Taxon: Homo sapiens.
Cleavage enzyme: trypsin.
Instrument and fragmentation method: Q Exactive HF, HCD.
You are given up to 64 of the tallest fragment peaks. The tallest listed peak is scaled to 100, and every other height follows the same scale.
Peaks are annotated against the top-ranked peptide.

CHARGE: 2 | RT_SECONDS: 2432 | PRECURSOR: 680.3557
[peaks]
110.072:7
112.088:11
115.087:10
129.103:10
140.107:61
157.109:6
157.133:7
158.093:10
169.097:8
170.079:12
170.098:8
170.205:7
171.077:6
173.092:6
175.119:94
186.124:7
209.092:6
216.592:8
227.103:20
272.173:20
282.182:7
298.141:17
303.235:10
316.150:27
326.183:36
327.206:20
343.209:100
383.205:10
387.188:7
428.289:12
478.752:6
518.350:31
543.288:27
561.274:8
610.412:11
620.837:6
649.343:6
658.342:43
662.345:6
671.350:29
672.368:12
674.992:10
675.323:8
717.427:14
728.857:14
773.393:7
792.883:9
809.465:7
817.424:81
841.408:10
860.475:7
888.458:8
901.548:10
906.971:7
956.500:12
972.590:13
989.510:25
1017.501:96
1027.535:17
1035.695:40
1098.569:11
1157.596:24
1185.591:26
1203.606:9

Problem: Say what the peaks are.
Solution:
175.12,y_1 +R
343.21,y_3 +PA
817.42,y_7
316.15,b_3 +(ac)-TTA
387.19,b_4 +A
543.29,b_5 +R
888.46,b_8 +PTF
1017.50,b_9 +E
1185.59,b_11 +PA
157.11,y_1-H2O
158.09,y_1-NH3
326.18,y_3-NH3
956.50,y_8-NH3
478.75,y_8-NH3++
1027.54,y_9-NH3
1098.57,y_10-NH3
227.10,b_2-H2O
298.14,b_3-H2O
989.51,a_9
1157.60,a_11
671.35,precursor-H2O++
169.10,internal PA
173.09,internal TA
112.09,immonium R-NH3

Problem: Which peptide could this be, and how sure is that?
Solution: (ac)-TTAARPTFEPAR
Chance of being right: 99%
Lower-ranked matches: n/a

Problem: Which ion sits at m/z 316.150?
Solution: m/z 316.150 is identified as b_3, representing the first 3 residues (TTA), charge 1+.

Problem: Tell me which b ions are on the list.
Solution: b3, b4, b5, b8, b9 and b11.

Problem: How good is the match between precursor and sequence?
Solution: We calculate m/z 680.3544, so the error is +1.9 ppm.